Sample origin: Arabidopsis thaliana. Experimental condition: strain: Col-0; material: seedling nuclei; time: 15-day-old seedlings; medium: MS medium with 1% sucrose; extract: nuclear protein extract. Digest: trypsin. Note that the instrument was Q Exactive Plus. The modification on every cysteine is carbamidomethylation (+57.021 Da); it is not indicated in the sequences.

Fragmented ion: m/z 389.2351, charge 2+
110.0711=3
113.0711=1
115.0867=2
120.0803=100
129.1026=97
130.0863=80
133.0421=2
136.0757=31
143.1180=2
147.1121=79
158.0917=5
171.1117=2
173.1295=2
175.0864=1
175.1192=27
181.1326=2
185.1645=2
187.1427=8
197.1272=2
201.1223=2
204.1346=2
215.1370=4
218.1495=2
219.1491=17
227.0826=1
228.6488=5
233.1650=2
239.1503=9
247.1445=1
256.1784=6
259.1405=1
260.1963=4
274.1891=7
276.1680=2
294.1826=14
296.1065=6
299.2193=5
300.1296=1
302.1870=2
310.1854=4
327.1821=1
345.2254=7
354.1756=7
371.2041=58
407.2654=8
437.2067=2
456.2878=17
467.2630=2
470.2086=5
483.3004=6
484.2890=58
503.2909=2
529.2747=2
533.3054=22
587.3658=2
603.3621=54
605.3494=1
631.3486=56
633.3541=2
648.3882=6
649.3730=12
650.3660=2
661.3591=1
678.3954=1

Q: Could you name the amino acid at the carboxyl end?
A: K (lysine).

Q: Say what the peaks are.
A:
147.1121: y1
294.1826: y2
407.2654: y3
649.3730: y6
371.2041: b4
484.2890: b5
631.3486: b6
129.1026: y1-H2O
130.0863: y1-NH3
239.1503: b3-H2O
354.1756: b4-NH3
467.2630: b5-NH3
603.3621: a6
120.0803: Imm-F

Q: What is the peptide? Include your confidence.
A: KGANLFK
Assignment confidence: 95%

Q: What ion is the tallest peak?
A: m/z 120.0803 represents Imm-F, namely the immonium ion of phenylalanine.

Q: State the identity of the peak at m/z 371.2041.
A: For m/z 371.2041, the assignment is b4: the first 4 residues (KGAN), charge 1+.

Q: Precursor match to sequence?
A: That is an error of +1.5 ppm, since the calculated m/z is 389.2345.